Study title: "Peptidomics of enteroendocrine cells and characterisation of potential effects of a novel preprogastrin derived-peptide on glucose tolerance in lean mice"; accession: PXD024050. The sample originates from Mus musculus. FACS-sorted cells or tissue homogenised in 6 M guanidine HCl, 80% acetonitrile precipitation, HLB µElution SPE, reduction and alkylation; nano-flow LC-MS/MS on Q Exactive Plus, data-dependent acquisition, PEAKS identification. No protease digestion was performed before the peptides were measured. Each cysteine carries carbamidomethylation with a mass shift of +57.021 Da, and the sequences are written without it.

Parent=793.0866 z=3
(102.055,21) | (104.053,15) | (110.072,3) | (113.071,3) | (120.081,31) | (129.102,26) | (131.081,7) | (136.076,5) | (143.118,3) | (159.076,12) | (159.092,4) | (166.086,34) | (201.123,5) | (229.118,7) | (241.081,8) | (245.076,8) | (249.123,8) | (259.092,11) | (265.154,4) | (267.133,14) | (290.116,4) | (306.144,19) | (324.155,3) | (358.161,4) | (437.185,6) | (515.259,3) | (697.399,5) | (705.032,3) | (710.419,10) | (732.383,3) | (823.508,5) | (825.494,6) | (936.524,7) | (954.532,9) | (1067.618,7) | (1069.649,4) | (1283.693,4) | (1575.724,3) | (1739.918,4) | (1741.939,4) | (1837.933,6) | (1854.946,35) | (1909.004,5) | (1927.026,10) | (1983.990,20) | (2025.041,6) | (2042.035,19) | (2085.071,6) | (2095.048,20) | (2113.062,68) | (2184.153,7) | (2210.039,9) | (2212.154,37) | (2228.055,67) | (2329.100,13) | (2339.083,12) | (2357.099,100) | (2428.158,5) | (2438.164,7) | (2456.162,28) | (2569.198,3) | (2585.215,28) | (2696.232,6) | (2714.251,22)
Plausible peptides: {"RLTPLELKQKCKDMNADAVF": "90%"}
PTMs: only the fixed ones
Molecular formula: C103H173N29O31S2
Precursor error: +3.6 ppm
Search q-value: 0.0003
From protein: Bifunctional 3'-phosphoadenosine 5'-phosphosulfate synthase 2 (Papss2, O88428)
Protein's organism: Mus musculus
Measured neutral mass: 2376.238 Da
Residues the ladder does not order: R1-E6, K8-M14, N15-A16
Peak annotations: [(102.055, "Imm-E"), (104.053, "Imm-M"), (120.081, "Imm-F"), (166.086, "y1"), (265.154, "y2"), (710.419, "b6"), (823.508, "b7"), (1741.939, "b14"), (1909.004, "b16-H2O"), (1927.026, "b16"), (2025.041, "b17-NH3"), (2042.035, "b17"), (2184.153, "a19"), (2212.154, "b19")]